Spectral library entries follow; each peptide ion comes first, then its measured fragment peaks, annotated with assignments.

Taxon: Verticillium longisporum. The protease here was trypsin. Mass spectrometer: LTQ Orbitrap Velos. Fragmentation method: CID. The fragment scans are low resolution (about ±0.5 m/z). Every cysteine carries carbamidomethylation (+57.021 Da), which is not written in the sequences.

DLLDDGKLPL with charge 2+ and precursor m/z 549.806
201.20 : 6 (a(2)); 229.09 : 38 (y(2) or b(2)); 296.73 : 1; 342.27 : 8 (y(3) or b(3)); 435.78 : 9 (y(8) 2+ or b(8) 2+); 457.27 : 3 (b(4));
470.38 : 2 (y(4)); 475.27 : 2; 484.37 : 9 (b(9) 2+); 527.19 : 6 (y(5)); 531.85 : 2; 540.69 : 5 (parent-H2O 2+);
572.17 : 3 (b(5)); 629.07 : 1; 642.35 : 9 (y(6)); 739.38 : 2; 756.88 : 4; 757.50 : 30 (y(7));
852.36 : 6; 854.47 : 1; 870.45 : 100 (y(8))
Estimated confidence: near certain, 99%

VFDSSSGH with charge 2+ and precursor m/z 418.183
120.16 : 3 (F immonium); 158.23 : 3; 175.10 : 4; 213.20 : 1 (y(2)); 219.23 : 20 (a(2)); 247.16 : 23 (b(2));
300.23 : 2 (y(3)); 347.19 : 3; 353.86 : 1; 357.27 : 2; 362.31 : 6 (b(3)); 368.68 : 2;
381.41 : 1; 382.26 : 1; 386.49 : 1; 387.37 : 4 (y(4)); 398.21 : 1; 399.45 : 4;
400.39 : 8; 401.39 : 3; 406.40 : 1; 408.47 : 15; 409.35 : 20 (parent-H2O 2+); 449.33 : 2 (b(4));
474.29 : 12 (y(5)); 493.59 : 2; 494.36 : 2; 571.27 : 3 (y(6)-H2O); 589.27 : 100 (y(6)); 590.36 : 2 (y(6) isotope);
607.28 : 2; 622.43 : 2; 693.45 : 1; 736.41 : 7 (y(7))
Estimated confidence: near certain, 99%